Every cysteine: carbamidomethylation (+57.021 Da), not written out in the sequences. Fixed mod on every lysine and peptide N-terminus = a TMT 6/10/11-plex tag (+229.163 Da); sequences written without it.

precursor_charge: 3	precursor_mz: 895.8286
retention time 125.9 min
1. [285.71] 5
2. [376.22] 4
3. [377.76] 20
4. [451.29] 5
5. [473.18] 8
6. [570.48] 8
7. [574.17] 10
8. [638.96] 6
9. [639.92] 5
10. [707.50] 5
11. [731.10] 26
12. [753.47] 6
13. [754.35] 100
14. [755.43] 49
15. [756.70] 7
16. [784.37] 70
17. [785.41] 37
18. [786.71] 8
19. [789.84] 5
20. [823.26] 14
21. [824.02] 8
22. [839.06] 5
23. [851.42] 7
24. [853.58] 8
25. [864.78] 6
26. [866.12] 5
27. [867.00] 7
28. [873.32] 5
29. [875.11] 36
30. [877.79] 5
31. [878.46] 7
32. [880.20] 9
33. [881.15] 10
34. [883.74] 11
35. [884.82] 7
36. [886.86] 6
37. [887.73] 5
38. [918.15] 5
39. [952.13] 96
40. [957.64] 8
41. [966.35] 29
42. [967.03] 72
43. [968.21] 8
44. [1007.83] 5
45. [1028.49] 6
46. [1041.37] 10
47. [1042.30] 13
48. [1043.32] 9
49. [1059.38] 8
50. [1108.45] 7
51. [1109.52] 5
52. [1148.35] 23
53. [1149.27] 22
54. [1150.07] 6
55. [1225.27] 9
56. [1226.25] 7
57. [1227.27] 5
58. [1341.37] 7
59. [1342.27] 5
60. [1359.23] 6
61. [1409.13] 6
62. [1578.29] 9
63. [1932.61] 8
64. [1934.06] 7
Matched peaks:
285.71	y3^2
376.22	y1
377.76	y5^2
473.18	y2
570.48	y3
574.17	b4
638.96	y11^2
731.10	y13^2
754.35	y5
755.43	y5 isotope
784.37	b6
785.41	b6 isotope
823.26	y15^2
853.58	y6
881.15	b16^2 or b7
966.35	b18^2
1007.83	y18^2
1041.37	b8
1108.45	y9
1109.52	y9 isotope
1225.27	b10
1226.25	b10 isotope
Top candidate: VSSAPIPCPSPSPAPSAVPSPPK (99%)
Calculated monoisotopic mass: 2684.4613 Da; Backbone bonds with an ion: 12 of 22; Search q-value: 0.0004; Protein: BAG family molecular chaperone regulator 3 (Bag3, Q9JLV1); Location: 371-393; Protein's organism: Mus musculus; Observed mass: 2684.464 Da

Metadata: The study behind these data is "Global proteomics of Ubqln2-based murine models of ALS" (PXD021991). The study covers Homo sapiens and Mus musculus. The protease used was trypsin. Fragmented using CID. The fragment scans are low resolution (about ±0.5 m/z).